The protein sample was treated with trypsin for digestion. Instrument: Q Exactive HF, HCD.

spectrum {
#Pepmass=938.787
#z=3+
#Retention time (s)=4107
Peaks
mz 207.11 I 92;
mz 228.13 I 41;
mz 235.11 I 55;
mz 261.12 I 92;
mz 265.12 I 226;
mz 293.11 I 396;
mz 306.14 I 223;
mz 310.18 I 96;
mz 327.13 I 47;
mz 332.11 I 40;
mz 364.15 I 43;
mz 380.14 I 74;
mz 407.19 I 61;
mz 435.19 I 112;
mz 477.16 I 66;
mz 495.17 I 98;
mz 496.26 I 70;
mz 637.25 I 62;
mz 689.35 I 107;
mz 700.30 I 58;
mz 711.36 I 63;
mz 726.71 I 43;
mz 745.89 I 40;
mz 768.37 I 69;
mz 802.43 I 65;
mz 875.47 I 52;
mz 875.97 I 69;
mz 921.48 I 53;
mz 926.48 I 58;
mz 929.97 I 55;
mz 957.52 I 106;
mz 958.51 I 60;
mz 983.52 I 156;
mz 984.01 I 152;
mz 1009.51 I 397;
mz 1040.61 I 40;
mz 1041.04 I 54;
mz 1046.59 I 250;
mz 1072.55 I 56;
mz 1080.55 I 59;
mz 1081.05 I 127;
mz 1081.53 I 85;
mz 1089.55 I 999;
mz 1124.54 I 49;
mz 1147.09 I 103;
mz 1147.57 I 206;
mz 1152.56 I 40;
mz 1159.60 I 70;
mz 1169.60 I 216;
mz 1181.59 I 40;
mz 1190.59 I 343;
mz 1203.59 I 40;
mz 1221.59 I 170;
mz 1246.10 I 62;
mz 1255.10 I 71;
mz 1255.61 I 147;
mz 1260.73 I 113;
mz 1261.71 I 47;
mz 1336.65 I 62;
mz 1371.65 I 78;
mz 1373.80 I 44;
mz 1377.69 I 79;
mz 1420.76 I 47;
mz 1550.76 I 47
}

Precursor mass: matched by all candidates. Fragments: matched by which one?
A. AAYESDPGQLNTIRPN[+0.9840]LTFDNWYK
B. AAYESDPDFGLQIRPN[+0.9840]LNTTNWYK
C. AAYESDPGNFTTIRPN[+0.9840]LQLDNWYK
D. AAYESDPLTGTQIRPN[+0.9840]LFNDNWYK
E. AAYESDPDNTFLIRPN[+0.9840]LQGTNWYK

Candidate E, AAYESDPDNTFLIRPN[+0.9840]LQGTNWYK.

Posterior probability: 90%
Alternative assignments: AAYESDPDNTFLIRPNLQ[+0.9840]GTNWYK (5%)
Assignments (first sequence): 207.11 -> AY-CO internal | 235.11 -> AY internal | 265.12 -> YE-CO internal | 293.11 -> YE internal | 306.14 -> b3 | 310.18 -> y2 | 327.13 -> PDN internal | 332.11 -> ESD internal | 364.15 -> AYE internal | 380.14 -> YES internal | 407.19 -> a4 | 435.19 -> b4 | 495.17 -> YESD internal | 496.26 -> y3 | 637.25 -> b6 | 689.35 -> y11 2+ | 711.36 -> y5 | 745.89 -> y12 2+ | 768.37 -> y6 | 802.43 -> y13 2+ | 875.97 -> y14 2+ | 926.48 -> y15 2+ | 983.52 -> y16 2+ | 1009.51 -> y8 | 1041.04 -> y17 2+ | 1080.55 -> y18-H2O 2+ | 1081.05 -> y18-NH3 2+ | 1089.55 -> y18 2+ | 1124.54 -> y9 | 1147.09 -> y19 2+ | 1181.59 -> y20-H2O 2+ | 1190.59 -> y20 2+ | 1203.59 -> y10-H2O | 1221.59 -> y10 | 1246.10 -> y21-H2O 2+ | 1255.10 -> y21 2+ | 1255.61 -> y21 2+ 13C | 1336.65 -> y22 2+ | 1377.69 -> y11